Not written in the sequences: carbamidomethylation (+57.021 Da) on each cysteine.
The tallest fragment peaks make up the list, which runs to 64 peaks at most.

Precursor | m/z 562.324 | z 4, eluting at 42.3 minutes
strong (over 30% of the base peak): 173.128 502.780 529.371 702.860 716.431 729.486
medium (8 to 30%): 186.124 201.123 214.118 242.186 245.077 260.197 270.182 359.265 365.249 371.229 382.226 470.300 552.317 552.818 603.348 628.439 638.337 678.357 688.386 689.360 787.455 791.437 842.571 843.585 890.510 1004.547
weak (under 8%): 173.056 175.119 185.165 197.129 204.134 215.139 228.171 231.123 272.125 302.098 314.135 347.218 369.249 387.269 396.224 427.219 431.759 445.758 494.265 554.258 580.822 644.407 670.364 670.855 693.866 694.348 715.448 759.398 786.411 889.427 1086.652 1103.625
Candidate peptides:
- VKHPSEIVNVGDEITVK(+42.01)VLK (highly likely, 90%)
Elemental formula: C101H172N26O31
Cleavages seen: 14 of 19
Order taken from the database: V1-K2, H3-E6, L19-K20
Assigned peaks: 729.486 y6 | 173.128 internal-TV-CO | 529.371 y4 | 702.860 b13 2+ | 502.780 b9 2+ | 628.439 y5 | 638.337 b12 2+ | 201.123 internal-TV | 371.229 internal-TVK(+42.01) | 270.182 internal-VK(+42.01) | 1004.547 b9 | 791.437 b7 | 359.265 y3 | 842.571 y7 | 890.510 b8 | 260.197 y2 | 186.124 internal-VN-CO | 214.118 internal-VN | 242.186 y2-H2O | 552.818 b10 2+ 13C | 365.249 y6 2+ | 552.317 b10 2+ | 245.077 internal-DE | 470.300 internal-TVK(+42.01)V | 678.357 b6 | 445.758 b8 2+ | 215.139 internal-IT | 759.398 b14 2+ | 302.098 internal-GDE | 396.224 b7 2+ | 580.822 b11 2+ | 369.249 internal-VK(+42.01)V | 694.348 b13-NH3 2+ | 173.056 internal-GD | 228.171 b2 | 494.265 b9-NH3 2+ | 1103.625 b10 | 427.219 internal-PSEI | 197.129 internal-IT-H2O | 347.218 b3-H2O | 272.125 internal-VGD | 314.135 internal-PSE

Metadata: Sample details: method: data-dependent acquisition. The digestion used trypsin. Fragmentation was carried out by HCD.